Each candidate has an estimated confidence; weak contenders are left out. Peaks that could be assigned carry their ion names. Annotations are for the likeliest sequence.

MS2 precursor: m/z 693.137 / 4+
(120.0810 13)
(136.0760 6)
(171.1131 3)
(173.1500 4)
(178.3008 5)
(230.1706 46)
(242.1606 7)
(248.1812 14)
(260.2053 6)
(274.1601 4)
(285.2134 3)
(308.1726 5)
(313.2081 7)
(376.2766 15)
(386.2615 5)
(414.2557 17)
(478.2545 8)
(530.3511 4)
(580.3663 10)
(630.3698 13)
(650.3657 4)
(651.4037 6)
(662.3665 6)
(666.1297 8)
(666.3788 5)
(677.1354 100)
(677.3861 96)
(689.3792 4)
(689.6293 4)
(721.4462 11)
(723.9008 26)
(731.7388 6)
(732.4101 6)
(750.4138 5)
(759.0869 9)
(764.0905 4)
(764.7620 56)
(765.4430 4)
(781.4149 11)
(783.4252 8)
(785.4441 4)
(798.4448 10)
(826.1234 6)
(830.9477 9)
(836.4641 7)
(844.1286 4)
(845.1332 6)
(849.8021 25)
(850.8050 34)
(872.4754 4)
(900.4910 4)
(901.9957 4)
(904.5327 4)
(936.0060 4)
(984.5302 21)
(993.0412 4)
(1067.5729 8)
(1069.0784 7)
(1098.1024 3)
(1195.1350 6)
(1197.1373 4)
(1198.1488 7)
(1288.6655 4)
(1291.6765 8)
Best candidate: unassigned

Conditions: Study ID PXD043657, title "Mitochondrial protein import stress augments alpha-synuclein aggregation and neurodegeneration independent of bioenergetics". Taxon: Mus musculus. The proteins were cleaved with trypsin. Acquisition was done on Orbitrap Fusion Lumos.